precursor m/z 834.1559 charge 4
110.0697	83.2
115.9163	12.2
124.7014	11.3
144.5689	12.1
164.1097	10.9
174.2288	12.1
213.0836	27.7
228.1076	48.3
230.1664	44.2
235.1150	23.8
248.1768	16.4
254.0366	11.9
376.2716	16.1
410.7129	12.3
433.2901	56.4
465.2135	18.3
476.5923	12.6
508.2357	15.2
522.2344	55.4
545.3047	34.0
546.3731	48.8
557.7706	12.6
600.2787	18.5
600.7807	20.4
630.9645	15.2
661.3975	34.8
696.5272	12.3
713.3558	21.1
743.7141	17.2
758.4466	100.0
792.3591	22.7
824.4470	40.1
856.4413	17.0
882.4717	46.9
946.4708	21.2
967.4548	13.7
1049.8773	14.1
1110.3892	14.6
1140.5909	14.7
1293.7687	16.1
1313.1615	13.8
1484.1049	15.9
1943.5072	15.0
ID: [TMT6plex]-SVESC[Carbamidomethyl]HNVGLLAHDGQVNEDGQPDLGK[TMT6plex] (strong)
Elemental formula: C134[13C]8H227N39[15N]2O49S
Monoisotopic mass: 3332.6461 Da
Precursor mass error: -15.5 ppm
Cleavages seen: 12 of 26
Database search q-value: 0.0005
Protein match: Cytochrome c oxidase assembly factor 7 (Coa7, Q921H9)
Location: 107-133
Species: Mus musculus
Fragment assignments: [(110.07, "imm. H"), (213.08, "int PD"), (230.17, "tag ion"), (376.27, "y1"), (433.29, "y2"), (465.21, "b6 2+"), (522.23, "b7 2+"), (545.30, "b3"), (546.37, "y3"), (600.28, "b9 2+"), (600.78, "b9 2+ iso1"), (661.40, "y4"), (713.36, "b11 2+"), (758.45, "y5"), (792.36, "b5"), (967.45, "b16 2+")]

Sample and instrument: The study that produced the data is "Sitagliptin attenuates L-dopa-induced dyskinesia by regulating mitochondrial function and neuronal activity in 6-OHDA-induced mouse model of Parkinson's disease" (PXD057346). Species: Mus musculus. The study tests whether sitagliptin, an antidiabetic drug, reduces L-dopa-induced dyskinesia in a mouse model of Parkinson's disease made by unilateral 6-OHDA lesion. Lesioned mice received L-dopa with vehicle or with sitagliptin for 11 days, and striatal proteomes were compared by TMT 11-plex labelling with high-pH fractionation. Digestion protease: trypsin. The instrument in this experiment was Orbitrap Exploris 240; ions were fragmented by HCD.